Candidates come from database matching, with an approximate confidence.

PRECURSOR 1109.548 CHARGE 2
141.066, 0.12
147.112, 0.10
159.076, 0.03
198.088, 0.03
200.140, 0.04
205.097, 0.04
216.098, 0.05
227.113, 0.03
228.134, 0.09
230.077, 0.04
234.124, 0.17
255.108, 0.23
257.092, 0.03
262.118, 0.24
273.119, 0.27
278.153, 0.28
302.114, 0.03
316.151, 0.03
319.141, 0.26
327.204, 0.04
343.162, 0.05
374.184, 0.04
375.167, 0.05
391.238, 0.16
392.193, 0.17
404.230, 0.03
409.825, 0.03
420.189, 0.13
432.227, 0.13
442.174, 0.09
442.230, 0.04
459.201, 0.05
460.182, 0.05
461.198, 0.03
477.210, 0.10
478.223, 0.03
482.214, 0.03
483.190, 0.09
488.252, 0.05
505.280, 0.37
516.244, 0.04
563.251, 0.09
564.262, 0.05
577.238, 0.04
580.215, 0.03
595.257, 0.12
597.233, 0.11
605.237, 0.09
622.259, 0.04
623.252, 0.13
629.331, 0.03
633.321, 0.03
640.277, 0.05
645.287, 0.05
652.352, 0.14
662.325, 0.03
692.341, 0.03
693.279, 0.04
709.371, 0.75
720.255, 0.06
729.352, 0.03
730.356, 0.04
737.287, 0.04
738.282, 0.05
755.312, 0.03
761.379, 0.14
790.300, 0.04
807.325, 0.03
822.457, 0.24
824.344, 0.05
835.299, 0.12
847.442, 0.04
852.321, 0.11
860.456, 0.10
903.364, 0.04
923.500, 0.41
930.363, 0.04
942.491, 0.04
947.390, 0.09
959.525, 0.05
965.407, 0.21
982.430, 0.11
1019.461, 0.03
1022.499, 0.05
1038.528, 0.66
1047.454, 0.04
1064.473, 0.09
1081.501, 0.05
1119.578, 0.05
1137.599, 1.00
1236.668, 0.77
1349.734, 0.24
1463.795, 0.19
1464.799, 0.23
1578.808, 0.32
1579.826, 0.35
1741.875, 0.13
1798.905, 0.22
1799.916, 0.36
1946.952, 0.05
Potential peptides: {"GTNFGYDNLVVDTLGFNIMK": "confident, 99%"}
Molecular formula: C100H152N24O31S; Theoretical neutral mass: 2217.0776 Da; Share of listed intensity explained: 79%; Bond coverage: 18 of 19; Neutral mass: 2217.081 Da; Residues whose order the peaks leave open: G1-T2
Assigned peaks: {"b(2)-H2O": 141.07, "y(1)": 147.11, "b(2)": 159.08, "int TN-H2O": 198.09, "int NL-CO": 200.14, "int FG": 205.10, "int TN": 216.10, "int NL": 228.13, "int DN": 230.08, "int NF-CO": 234.12, "b(3)-H2O": 255.11, "int NF": 262.12, "b(3)": 273.12, "y(2)": 278.15, "int VDT": 316.15, "int NFG": 319.14, "int NLV": 327.20, "int DNL": 343.16, "y(3)": 391.24, "a(4)": 392.19, "b(4)": 420.19, "int LGFN": 432.23, "int DNLV": 442.23, "b(5)-H2O": 459.20, "b(5)-NH3": 460.18, "b(5)": 477.21, "int FGYD": 483.19, "y(4)-NH3": 488.25, "y(4)": 505.28, "b(6)-H2O": 622.26, "b(6)-NH3": 623.25, "b(6)": 640.28, "y(5)": 652.35, "y(6)-NH3": 692.34, "y(6)": 709.37, "b(7)-H2O": 737.29, "b(7)-NH3": 738.28, "b(7)": 755.31, "y(7)": 822.46, "b(8)-NH3": 852.32, "y(8)": 923.50, "b(9)-NH3": 965.41, "b(9)": 982.43, "y(9)": 1038.53, "b(10)-NH3": 1064.47, "b(10)": 1081.50, "y(10)-H2O": 1119.58, "y(10)": 1137.60, "y(11)": 1236.67, "y(12)": 1349.73, "y(13)": 1463.80, "y(13) isotope": 1464.80, "y(14)": 1578.81, "y(15)": 1741.88, "y(16)": 1798.91, "y(16) isotope": 1799.92}

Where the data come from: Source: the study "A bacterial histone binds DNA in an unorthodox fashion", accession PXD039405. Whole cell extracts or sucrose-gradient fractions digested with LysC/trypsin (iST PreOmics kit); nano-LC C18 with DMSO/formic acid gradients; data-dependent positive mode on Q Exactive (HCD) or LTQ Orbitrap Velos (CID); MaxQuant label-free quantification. Conditions of this sample: organism: Bdellovibrio bacteriovorus; material: cells; extract: whole cell extract; method: Q Exactive, HCD, 120 min gradient. The protease here was trypsin. For these spectra the fragmentation method was HCD.